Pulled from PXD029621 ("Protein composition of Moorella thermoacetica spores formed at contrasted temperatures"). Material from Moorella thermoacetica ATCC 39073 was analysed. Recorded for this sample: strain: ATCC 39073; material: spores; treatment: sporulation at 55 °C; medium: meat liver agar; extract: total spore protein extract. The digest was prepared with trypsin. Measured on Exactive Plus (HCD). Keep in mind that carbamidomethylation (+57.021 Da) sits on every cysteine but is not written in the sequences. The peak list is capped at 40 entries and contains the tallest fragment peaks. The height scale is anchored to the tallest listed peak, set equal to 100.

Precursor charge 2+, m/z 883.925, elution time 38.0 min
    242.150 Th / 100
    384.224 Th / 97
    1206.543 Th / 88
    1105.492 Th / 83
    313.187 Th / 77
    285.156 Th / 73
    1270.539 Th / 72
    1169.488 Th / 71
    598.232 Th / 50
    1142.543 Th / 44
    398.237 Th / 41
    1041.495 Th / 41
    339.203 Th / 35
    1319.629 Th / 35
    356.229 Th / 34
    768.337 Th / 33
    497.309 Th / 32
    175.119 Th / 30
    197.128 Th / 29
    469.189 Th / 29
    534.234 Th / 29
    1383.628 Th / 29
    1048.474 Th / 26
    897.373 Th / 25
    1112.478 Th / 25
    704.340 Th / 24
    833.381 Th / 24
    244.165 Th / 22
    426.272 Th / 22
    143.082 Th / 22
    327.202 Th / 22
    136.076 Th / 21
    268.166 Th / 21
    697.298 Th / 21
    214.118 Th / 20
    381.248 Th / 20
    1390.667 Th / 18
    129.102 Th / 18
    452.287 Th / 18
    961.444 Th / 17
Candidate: AAVAALTGSQEAVEM[+15.9949]M[+15.9949]R
Estimated confidence: secure, 99%
Mods: oxidation on M15 and oxidation on M16; Chemical formula: C71H123N21O27S2; Matched intensity: 71%; Bonds covered: 13 of 16; Order not fixed by the main ion series: S9-Q10
Matched peaks: y1 175.119, y3 469.189, y4 598.232, y5 697.298, y6 768.337, y7 897.373, y9 1112.478, y10 1169.488, y11 1270.539, y12 1383.628, b2 143.082, b3 242.150, b4 313.187, b5 384.224, b6 497.309, y4-CH4SO 534.234, y6-CH4SO 704.340, y7-CH4SO 833.381, y8-CH4SO 961.444, y9-CH4SO 1048.474, y10-CH4SO 1105.492, y11-CH4SO 1206.543, y12-CH4SO 1319.629, y13-CH4SO 1390.667, a5 356.229